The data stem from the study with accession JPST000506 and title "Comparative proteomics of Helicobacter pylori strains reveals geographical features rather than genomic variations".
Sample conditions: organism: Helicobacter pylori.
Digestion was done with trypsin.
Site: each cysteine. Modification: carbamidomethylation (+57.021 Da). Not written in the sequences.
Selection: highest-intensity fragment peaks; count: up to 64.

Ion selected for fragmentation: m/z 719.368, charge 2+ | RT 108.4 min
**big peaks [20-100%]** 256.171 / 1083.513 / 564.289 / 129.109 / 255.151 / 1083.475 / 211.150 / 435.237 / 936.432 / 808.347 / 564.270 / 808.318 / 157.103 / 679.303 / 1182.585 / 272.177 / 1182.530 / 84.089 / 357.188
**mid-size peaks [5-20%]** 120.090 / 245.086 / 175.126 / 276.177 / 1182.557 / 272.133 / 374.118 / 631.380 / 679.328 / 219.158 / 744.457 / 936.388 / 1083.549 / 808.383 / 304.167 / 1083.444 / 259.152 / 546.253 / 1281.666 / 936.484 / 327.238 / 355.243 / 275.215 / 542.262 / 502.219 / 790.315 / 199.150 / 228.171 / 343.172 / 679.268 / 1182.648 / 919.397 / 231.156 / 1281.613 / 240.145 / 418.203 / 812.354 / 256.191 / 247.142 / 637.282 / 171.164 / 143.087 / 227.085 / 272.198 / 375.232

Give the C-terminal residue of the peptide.
Residue: arginine (R).

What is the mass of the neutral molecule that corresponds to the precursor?
Taking the proton mass 1.00728 off the m/z and then multiplying by 2 gives 1436.721 Da.

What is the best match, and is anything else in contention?
GVVVFKEDEYPR
Est. probability: 99%

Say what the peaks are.
272.177,y2
435.237,y3
564.270,y4
679.303,y5
808.347,y6
936.432,y7
1083.513,y8
542.262,y8(2+)
1182.585,y9
1281.666,y10
418.203,y3-NH3
228.171,a3
374.118,EDE internal
502.219,KEDE internal

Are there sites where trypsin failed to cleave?
1, namely after K6.

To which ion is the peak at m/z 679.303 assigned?
m/z 679.303 is identified as y5, representing the last 5 residues (DEYPR), charge 1+.